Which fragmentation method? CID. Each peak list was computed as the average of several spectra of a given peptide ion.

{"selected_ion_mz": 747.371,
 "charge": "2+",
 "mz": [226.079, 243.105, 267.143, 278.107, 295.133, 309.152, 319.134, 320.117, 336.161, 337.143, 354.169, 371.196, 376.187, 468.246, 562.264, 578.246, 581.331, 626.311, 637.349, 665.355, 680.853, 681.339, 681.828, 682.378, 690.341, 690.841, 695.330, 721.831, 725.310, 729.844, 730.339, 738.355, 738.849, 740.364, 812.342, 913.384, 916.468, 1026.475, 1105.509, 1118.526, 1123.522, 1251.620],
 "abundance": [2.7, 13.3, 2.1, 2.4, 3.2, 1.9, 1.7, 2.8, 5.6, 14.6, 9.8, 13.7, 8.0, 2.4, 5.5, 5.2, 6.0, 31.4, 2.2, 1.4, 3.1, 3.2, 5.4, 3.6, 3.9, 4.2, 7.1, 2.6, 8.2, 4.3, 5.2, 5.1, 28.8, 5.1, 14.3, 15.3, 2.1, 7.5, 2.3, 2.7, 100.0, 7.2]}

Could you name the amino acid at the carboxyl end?
Arginine, symbol R.

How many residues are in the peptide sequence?
Residue count: 13.

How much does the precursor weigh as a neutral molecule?
Take the m/z, subtract 1.00728, multiply what remains by 2, and you get 1492.727 Da.

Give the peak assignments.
[(1123.522, "y(10)"), (626.311, "y(11)^2+"), (738.849, "precursor-NH3^2+"), (913.384, "y(8)"), (812.342, "y(7)"), (371.196, "b(3)"), (243.105, "b(2)"), (354.169, "b(3)-NH3"), (725.310, "y(6)"), (376.187, "y(3)"), (1026.475, "y(9)"), (1251.620, "y(11)"), (581.331, "b(5)"), (562.264, "y(10)^2+"), (681.828, "y(12)-NH3^2+"), (578.246, "y(5)"), (738.355, "precursor-H2O^2+"), (690.841, "y(12)^2+ isotope"), (690.341, "y(12)^2+"), (682.378, "b(6)"), (681.339, "y(12)-H2O^2+"), (1118.526, "b(10)"), (226.079, "b(2)-NH3"), (468.246, "b(4)"), (1105.509, "y(10)-H2O"), (916.468, "b(8)"), (665.355, "b(6)-NH3")]

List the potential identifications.
NQKPLTSFSDSNR
How sure: near certain

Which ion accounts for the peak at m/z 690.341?
Peak at m/z 690.341, assigned y(12)^2+: the last 12 residues (QKPLTSFSDSNR), charge 2+.

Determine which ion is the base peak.
The peak at m/z 1123.522 comes from y(10), that is, the last 10 residues (PLTSFSDSNR), charge 1+.